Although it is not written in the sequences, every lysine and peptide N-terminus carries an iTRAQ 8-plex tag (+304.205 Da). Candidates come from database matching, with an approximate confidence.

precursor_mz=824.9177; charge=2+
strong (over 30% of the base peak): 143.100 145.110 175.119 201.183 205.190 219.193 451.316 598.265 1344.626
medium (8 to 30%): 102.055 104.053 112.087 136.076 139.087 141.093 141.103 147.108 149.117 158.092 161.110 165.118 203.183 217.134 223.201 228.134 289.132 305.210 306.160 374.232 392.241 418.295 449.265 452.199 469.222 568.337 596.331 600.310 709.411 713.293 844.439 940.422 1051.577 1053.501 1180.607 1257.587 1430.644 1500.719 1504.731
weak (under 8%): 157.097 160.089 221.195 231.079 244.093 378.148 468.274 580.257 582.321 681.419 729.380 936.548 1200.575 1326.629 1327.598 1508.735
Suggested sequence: SGFLNIDEYMR
Reliability: 99%
Alternative assignments: nothing close
Mods: only the fixed ones
Chemical formula: C66[13C]7H113N18[15N]O22S
Calculated monoisotopic mass: 1647.8233 Da
Precursor mass error: -1.5 ppm
Cleavages seen: 9 of 10
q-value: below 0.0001
Precursor neutral mass: 1647.821 Da
Order taken from the database: N5-I6
Marked peaks: 598.265 -> y4 | 175.119 -> y1 | 469.222 -> y3 | 136.076 -> immonium Y | 392.241 -> b1 | 596.331 -> b3 | 1257.587 -> y10 | 305.210 -> cleaved tag | 940.422 -> y7 | 568.337 -> a3 | 449.265 -> b2 | 1051.577 -> b7 | 709.411 -> b4 | 713.293 -> y5 | 289.132 -> y2-NH3 | 1053.501 -> y8 | 158.092 -> y1-NH3 | 1180.607 -> b8 | 102.055 -> immonium E | 452.199 -> y3-NH3 | 112.087 -> immonium R-NH3 | 104.053 -> immonium M | 306.160 -> y2 | 936.548 -> b6 | 580.257 -> y4-H2O | 1200.575 -> y9 | 681.419 -> a4 | 1326.629 -> b9-NH3

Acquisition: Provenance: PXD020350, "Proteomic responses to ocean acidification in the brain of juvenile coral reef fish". The sample material stems from Acanthochromis polyacanthus. Sample conditions: material: whole brain; time: juvenile, 5 weeks old; extract: protein, tryptic peptides, SCX fractionated; mixed channels: control and elevated CO2 (short-term, long-term, inter-generational) for sensitive and tolerant parental phenotypes. The peptides come from proteins digested with trypsin. Which instrument? Q Exactive HF.